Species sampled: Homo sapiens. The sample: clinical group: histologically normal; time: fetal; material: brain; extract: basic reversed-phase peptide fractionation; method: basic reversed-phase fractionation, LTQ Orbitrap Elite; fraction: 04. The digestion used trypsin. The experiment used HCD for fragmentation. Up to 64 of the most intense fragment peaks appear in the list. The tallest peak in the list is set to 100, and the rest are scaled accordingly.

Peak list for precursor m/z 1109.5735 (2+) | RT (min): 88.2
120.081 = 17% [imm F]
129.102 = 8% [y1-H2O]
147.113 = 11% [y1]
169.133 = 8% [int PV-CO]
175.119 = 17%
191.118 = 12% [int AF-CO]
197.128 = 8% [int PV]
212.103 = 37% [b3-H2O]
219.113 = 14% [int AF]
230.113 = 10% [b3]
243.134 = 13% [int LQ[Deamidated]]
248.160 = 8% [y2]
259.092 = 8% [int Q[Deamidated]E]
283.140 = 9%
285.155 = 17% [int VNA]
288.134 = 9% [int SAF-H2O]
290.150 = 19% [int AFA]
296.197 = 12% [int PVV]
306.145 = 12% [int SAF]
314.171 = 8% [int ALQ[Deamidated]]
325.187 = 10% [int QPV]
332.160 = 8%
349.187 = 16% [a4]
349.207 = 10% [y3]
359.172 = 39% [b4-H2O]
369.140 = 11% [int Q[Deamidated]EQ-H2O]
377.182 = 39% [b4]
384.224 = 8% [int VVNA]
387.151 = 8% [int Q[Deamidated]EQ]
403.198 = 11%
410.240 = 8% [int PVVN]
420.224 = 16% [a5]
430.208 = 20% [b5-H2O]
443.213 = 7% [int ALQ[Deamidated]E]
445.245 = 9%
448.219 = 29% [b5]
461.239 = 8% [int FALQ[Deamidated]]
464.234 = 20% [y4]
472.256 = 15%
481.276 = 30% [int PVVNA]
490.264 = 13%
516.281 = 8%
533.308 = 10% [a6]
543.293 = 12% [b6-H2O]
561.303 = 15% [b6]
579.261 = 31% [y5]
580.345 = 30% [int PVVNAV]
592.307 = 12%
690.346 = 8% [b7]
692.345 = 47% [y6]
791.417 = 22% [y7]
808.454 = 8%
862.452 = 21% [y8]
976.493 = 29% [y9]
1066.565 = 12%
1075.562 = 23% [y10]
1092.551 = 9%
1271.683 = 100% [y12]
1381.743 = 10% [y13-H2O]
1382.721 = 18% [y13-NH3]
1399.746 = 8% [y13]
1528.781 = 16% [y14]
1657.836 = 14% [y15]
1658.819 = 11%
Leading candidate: ASAFALQ[Deamidated]EQPVVNAVIDDTTK
Assignment confidence: 0.75
Other contenders: ASAFALQEQPVVNAVIDDTTK at M+1 [0.15]
Either deamidation, or the instrument picked a heavier isotope.
Source protein: Dihydrolipoyllysine-residue succinyltransferase component of 2-oxoglutarate dehydrogenase complex, mitochondrial (DLST, P36957) | Position in protein: 287-307 | Precursor neutral mass: 2217.132 Da